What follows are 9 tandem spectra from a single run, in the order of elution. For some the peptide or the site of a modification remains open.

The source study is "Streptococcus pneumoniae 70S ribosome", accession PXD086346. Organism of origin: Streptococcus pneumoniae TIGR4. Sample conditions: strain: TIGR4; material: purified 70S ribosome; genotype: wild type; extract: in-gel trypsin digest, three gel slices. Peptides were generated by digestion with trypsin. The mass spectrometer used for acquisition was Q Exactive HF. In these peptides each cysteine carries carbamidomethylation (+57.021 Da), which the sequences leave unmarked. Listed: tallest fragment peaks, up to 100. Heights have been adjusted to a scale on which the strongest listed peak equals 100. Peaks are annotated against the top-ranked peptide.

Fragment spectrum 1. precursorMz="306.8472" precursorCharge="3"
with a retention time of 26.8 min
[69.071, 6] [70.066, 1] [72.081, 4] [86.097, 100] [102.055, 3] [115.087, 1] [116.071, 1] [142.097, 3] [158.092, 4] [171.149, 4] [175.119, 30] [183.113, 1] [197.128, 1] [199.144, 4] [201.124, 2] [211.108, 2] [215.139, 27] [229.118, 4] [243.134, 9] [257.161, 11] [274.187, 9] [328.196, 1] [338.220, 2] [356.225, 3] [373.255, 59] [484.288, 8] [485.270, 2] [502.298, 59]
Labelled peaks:
- y1, 175.119
- y2, 274.187
- y1-NH3, 158.092
- y2-NH3, 257.161
- immonium V, 72.081
Call: RQAAAFVR
Assignment confidence: good
Next best: none close

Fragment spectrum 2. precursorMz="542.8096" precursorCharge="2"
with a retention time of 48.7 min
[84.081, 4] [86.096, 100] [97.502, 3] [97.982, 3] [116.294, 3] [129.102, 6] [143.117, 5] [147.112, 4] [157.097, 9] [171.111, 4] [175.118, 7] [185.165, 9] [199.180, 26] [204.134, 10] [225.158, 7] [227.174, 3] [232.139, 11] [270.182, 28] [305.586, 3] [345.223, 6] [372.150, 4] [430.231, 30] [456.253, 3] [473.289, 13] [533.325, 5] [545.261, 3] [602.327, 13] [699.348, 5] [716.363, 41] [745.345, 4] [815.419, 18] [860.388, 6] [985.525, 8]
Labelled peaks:
- y1, 175.118
- y2, 232.139
- y3, 345.223
- y4, 473.289
- y5, 602.327
- y6, 716.363
- y9, 985.525
- b2, 157.097
- b3, 270.182
- y4-NH3, 456.253
- y6-NH3, 699.348
- a2, 129.102
- GL-CO internal, 143.117
- GL internal, 171.111
- NEQ internal, 372.150
- immonium L/I, 86.096
Call: VGLVNEQLGR
Assignment confidence: firm
Next best: none close

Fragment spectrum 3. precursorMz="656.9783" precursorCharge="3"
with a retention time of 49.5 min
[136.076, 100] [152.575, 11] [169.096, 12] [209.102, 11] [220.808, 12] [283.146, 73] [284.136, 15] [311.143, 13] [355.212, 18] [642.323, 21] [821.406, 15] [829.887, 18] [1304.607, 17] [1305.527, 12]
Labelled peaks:
- y3, 355.212
- y6, 642.323
- y14++, 829.887
- b2, 311.143
- a2, 283.146
- HA internal, 209.102
- immonium Y, 136.076
Call: YFFNNREEQVGTEHAK
Assignment confidence: tentative
Next best: none close

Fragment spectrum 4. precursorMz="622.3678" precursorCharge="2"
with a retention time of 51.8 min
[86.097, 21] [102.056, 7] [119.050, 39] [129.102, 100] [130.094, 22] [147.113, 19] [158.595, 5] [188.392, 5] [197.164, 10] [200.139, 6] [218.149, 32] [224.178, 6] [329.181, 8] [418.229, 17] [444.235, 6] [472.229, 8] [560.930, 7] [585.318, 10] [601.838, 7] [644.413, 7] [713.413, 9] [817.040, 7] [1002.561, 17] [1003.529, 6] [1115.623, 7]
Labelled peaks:
- y1, 147.113
- y2, 218.149
- y4, 418.229
- y10, 1002.561
- y11, 1115.623
- b7, 713.413
- y1-H2O, 129.102
- y2-H2O, 200.139
- y3-H2O, 329.181
- b2-H2O, 224.178
- immonium L/I, 86.097
- immonium E, 102.056
Call: KLGSDVLIAEAK
Assignment confidence: firm
Next best: none close

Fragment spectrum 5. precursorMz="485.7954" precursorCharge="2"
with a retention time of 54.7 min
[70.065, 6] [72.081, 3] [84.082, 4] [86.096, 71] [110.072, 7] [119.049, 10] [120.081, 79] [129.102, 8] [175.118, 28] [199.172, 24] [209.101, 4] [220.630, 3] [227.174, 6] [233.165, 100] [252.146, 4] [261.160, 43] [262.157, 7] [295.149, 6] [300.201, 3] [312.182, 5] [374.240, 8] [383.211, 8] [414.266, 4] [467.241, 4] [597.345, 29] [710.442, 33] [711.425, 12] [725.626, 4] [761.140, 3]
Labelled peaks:
- y1, 175.118
- y2, 312.182
- y3, 383.211
- y5, 597.345
- y6, 710.442
- b2, 261.160
- b3, 374.240
- y2-NH3, 295.149
- y4-NH3, 467.241
- a2, 233.165
- AH internal, 209.101
- IL internal, 227.174
- immonium L/I, 86.096
- immonium H, 110.072
- immonium F, 120.081
Call: FILITAHR
Assignment confidence: good
Next best: none close

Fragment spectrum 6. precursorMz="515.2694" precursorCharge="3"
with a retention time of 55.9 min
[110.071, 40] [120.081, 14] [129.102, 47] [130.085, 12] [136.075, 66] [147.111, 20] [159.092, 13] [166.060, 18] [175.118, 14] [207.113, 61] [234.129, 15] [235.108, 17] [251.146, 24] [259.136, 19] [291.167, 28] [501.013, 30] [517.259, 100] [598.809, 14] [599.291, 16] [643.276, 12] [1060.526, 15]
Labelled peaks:
- y1, 147.111
- y3, 291.167
- y5, 517.259
- y5++, 259.136
- y10++, 598.809
- b2, 235.108
- y1-H2O, 129.102
- y1-NH3, 130.085
- a2, 207.113
- immonium H, 110.071
- immonium Y, 136.075
- immonium W, 159.092
Call: AYIHWDKLPEGSK
Assignment confidence: good
Next best: none close

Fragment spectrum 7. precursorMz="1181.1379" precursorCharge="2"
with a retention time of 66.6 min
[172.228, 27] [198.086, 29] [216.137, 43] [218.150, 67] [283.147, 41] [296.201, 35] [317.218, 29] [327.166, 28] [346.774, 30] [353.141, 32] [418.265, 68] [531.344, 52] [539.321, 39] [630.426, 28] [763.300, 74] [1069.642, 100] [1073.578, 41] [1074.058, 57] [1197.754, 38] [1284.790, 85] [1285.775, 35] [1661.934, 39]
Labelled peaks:
- y2, 218.150
- y3, 317.218
- y4, 418.265
- y5, 531.344
- y6, 630.426
- y10, 1069.642
- y11, 1197.754
- y12, 1284.790
- y15, 1661.934
- y21++, 1073.578
- b2-H2O, 198.086
- b4-NH3, 353.141
- PTQ internal, 327.166
- PTQIV internal, 539.321
Call: QSPGAGTTYDVSKPTQIVLTVAK
Assignment confidence: good
Next best: none close

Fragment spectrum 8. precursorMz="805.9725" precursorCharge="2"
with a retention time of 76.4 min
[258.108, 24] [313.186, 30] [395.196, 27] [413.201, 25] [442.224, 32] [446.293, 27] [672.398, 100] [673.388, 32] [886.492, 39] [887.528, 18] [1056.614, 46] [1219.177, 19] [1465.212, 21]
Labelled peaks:
- y4, 446.293
- y6, 672.398
- y10, 1056.614
- b3, 313.186
- b4, 442.224
- PESV internal, 413.201
Call: IAQELGITIPESVLK
Assignment confidence: tentative
Next best: LAQELGITIPESVLK, tentative

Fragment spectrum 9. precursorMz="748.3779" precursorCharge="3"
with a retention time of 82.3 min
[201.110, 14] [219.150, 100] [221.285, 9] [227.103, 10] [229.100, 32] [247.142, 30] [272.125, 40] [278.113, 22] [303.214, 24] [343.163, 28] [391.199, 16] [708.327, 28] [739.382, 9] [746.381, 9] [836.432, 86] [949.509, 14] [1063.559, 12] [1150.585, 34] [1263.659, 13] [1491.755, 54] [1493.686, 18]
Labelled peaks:
- y2, 303.214
- y6, 739.382
- y7, 836.432
- y8, 949.509
- y9, 1063.559
- y10, 1150.585
- y11, 1263.659
- y13, 1491.755
- y13++, 746.381
- b2, 247.142
- y3-NH3++, 201.110
- a2, 219.150
- PM internal, 229.100
- VGD internal, 272.125
- GDVA internal, 343.163
Call: FVGDVAYPMISNLPFSSDRK
Assignment confidence: good
Next best: none close